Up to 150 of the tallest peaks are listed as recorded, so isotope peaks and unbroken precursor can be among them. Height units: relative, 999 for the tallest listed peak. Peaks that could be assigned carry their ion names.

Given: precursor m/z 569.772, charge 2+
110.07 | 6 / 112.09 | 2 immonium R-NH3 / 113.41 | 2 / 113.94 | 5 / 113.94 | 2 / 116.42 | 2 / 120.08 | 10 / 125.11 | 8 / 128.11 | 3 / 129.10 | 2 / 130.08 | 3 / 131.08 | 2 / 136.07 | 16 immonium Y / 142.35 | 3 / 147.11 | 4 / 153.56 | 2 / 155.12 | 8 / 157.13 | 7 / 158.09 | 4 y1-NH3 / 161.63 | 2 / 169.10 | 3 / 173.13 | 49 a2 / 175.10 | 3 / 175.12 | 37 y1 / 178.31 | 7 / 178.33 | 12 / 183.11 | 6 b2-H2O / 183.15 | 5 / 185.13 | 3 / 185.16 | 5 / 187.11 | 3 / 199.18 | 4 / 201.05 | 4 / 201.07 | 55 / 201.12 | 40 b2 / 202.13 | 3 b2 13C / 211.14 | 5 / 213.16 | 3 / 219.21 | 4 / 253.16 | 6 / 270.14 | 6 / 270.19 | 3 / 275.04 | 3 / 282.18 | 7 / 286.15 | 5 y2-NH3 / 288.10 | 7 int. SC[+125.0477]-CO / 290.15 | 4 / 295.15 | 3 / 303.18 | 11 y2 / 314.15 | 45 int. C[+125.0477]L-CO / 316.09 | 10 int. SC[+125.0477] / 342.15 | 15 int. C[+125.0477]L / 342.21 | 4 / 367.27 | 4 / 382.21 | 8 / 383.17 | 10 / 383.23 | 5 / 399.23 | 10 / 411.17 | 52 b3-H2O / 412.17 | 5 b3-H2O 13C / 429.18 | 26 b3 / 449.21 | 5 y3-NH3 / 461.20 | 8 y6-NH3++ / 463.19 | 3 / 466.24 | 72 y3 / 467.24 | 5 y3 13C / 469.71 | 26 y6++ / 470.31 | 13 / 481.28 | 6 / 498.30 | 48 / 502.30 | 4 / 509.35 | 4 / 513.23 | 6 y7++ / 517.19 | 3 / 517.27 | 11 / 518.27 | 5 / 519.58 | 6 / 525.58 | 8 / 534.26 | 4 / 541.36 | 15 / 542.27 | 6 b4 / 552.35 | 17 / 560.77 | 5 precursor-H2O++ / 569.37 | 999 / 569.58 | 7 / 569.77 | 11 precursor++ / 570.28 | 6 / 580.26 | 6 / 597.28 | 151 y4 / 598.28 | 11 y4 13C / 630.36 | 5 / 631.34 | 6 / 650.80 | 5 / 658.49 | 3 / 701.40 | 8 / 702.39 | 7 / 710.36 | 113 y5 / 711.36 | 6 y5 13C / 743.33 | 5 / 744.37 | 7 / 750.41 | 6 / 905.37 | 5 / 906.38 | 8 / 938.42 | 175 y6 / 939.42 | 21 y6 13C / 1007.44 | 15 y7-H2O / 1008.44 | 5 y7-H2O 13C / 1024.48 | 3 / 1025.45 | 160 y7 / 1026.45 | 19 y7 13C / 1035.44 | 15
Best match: LSC[+125.0477]LMYQR, 0.99
Mods: N-ethylmaleimide on C3
Molecular formula: C49H79N13O14S2
Calculated monoisotopic mass: 1137.5311 Da
Order not shown by the fragments: none

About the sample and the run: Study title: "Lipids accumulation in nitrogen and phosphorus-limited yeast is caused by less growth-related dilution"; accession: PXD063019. The study's record names Yarrowia lipolytica and Rhodotorula toruloides. Cryomilled cells lysed in SDS, reduced, NEM-alkylated, methanol-chloroform precipitated, UPS2 spiked, LysC/trypsin digested, medium-pH reverse-phase fractionated into 24 fractions; label-free DDA on nLC-1200 with Orbitrap Fusion Lumos, 90-min gradient. Sample details: strain: IFO0880; material: cells; method: label-free data-dependent acquisition, Orbitrap Fusion Lumos. The proteins were cleaved with trypsin. Fragmented using HCD.